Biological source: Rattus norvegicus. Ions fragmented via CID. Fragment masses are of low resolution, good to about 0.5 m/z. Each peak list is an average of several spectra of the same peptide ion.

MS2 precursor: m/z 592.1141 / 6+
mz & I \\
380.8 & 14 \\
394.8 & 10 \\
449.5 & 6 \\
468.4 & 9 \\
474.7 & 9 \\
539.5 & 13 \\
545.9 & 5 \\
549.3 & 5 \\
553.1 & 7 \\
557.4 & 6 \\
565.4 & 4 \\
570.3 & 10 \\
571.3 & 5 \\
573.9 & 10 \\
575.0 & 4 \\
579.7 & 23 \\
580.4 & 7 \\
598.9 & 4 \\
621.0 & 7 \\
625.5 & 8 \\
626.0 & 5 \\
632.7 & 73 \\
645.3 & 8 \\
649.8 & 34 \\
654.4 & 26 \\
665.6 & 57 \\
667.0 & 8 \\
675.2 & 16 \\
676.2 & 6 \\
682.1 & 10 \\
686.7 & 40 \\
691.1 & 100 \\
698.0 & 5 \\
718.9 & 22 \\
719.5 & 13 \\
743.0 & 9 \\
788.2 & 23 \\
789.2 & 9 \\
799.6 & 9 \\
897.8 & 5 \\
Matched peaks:
394.8 → b(6)(2+)
632.7 → y(16)(3+)
665.6 → y(17)(3+)
675.2 → b(5)
676.2 → b(5) 13C
691.1 → y(5)
718.9 → y(18)(3+)
743.0 → y(12)(2+)
788.2 → b(6)
789.2 → b(6) 13C
799.6 → y(13)(2+)
Putative peptide: AEWC[Carbamidomethyl]QIFDGTDAC[Carbamidomethyl]VTPVLTLEEALHHQHNR
Confidence: highly likely, 90%
Close rivals: -
Modifications: carbamidomethylation on C4 and carbamidomethylation on C13
Monoisotopic mass: 3546.6409 Da
Matched intensity: 52%
Source protein: Alpha-methylacyl-CoA racemase (Amacr, P70473)
Species: Rattus norvegicus